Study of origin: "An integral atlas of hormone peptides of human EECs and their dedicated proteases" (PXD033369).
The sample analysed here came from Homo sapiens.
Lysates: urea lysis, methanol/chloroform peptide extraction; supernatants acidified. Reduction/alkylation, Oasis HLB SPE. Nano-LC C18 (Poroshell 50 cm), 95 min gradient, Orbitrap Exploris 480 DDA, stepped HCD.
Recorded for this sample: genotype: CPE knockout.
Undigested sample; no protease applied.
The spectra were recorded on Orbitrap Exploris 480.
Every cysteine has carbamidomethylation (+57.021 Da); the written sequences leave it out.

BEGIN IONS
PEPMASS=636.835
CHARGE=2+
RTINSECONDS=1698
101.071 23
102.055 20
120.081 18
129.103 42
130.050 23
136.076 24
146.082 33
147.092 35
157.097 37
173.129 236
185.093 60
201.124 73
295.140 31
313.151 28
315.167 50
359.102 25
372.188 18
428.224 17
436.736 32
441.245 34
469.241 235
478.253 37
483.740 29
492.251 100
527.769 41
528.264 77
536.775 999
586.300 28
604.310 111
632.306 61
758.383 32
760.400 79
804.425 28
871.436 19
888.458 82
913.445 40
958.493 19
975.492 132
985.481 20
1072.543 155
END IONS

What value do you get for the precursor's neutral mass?
1271.655 Da, the result of (m/z minus 1.00728) times 2.

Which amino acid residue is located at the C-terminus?
Alanine (A).

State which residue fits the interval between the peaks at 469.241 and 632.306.
A residue mass of 163.063, that of tyrosine (Y), matches the observed gap of 163.065.

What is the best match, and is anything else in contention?
1) SLPSQKYPGPQA (99%)

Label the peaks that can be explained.
315.167	y3
372.188	y4
469.241	y5
632.306	y6
760.400	y7
888.458	y8
975.492	y9
1072.543	y10
536.775	y10 2+
201.124	b2
804.425	b7
958.493	b9
871.436	y8-NH3
527.769	y10-H2O 2+
528.264	y10-NH3 2+
173.129	a2
157.097	internal-PS-CO
185.093	internal-PS
295.140	internal-PSQ-H2O
313.151	internal-PSQ
441.245	internal-PSQK
604.310	internal-PSQKY
101.071	Imm-Q
136.076	Imm-Y

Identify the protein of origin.
Chromogranin-A (CHGA, P10645), residues 188 to 199.

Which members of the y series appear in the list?
y3, y4, y5, y6, y7, y8, y9 and y10.

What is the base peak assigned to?
Assignment for m/z 536.775: y10 2+, i.e. the last 10 residues (PSQKYPGPQA), charge 2+.